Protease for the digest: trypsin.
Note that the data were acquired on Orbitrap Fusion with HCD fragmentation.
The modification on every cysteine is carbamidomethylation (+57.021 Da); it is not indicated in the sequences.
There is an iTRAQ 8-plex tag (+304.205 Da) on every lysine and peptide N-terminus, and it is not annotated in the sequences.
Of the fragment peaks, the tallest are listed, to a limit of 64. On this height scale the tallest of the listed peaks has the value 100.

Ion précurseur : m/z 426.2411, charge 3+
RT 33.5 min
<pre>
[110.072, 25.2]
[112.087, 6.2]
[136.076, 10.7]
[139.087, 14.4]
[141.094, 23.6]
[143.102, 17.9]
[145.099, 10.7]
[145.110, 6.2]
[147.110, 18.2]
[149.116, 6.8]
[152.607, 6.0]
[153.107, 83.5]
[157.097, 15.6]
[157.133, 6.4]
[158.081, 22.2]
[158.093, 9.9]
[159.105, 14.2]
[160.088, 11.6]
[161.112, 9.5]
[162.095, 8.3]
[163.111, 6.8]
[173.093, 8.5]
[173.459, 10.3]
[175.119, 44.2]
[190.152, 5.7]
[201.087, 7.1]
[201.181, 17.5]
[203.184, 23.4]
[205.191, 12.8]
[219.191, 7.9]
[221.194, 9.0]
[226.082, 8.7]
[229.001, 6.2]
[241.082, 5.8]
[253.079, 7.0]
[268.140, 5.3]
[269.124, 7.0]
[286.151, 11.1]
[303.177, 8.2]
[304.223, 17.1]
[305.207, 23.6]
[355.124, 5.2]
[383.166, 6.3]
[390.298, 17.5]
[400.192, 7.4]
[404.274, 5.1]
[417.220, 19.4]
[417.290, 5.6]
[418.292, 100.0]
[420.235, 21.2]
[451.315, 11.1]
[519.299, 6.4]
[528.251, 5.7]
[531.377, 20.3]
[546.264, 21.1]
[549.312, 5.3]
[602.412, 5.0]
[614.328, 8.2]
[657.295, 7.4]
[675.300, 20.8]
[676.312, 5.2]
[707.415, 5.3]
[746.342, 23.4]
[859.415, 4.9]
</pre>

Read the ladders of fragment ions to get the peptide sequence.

Precursor (3+) at m/z 426.2411: neutral mass 1275.701 Da.

y ladder as read from the C-terminus, with water plus a proton (19.018) as the base:
y1 175.119: +156.101 = R
y2 303.177: +128.058 = Q
y3 417.220: +114.043 = N
y4 546.264: +129.044 = E
y5 675.300: +129.036 = E
y6 746.342: +71.042 = A
y7 859.415: +113.073 = L/I
Mass difference, last y ion to MH+: 417.29 = L/I with the terminal +304.21

b ladder, read from the N-terminal end, beginning with a proton (1.007):
b1 418.292: +417.285 = L/I with the terminal +304.21
b2 531.377: +113.085 = L/I
b3 602.412: +71.035 = A

The peptide matched here is LLAEENQR; its mass is calculated as 1275.709 Da. The mass differences alone cannot distinguish L from I.

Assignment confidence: secure, 99%
Ions assigned:
- 112.087: imm R-NH3
- 158.093: y1-NH3
- 175.119: y1
- 286.151: y2-NH3
- 303.177: y2
- 390.298: a1
- 400.192: y3-NH3
- 417.220: y3
- 418.292: b1
- 420.235: precursor-H2O(3+)
- 528.251: y4-H2O
- 531.377: b2
- 546.264: y4
- 602.412: b3
- 657.295: y5-H2O
- 675.300: y5
- 746.342: y6
- 859.415: y7